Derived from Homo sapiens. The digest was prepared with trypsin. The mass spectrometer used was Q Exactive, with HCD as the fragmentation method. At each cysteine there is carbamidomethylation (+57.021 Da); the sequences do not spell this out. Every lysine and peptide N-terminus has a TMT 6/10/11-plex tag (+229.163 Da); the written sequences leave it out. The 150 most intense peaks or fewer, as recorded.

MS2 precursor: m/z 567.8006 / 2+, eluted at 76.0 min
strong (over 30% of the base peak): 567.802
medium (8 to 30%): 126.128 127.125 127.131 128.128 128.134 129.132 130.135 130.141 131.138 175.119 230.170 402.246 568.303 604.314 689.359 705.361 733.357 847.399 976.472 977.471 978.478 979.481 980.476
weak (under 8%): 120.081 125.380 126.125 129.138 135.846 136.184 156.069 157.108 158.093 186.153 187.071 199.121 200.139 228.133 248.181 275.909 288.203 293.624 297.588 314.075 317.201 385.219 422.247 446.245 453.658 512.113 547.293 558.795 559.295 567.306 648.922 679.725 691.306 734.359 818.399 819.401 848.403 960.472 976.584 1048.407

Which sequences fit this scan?
SETGENIR - 99%

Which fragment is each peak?
mz,ion
175.119,y1
288.203,y2
402.246,y3
689.359,y6
818.399,y7
317.201,b1
446.245,b2
547.293,b3
604.314,b4
733.357,b5
847.399,b6
157.108,y1-H2O
158.093,y1-NH3
385.219,y3-NH3
705.361,a5
819.401,a6
558.795,prec-H2O++
567.802,prec++
187.071,int GE
200.139,int NI-CO
228.133,int NI
230.170,cleaved tag
126.125,reporter ion
126.128,reporter ion
127.125,reporter ion
127.131,reporter ion
128.128,reporter ion
128.134,reporter ion
129.132,reporter ion
129.138,reporter ion
130.135,reporter ion
130.141,reporter ion
131.138,reporter ion
559.295,prec-H2O++ M+1
568.303,prec++ M+1
734.359,b5 M+1
848.403,b6 M+1

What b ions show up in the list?
b1, b2, b3, b4, b5 and b6.

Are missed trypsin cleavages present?
Zero.

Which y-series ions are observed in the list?
y1, y2, y3, y6 and y7.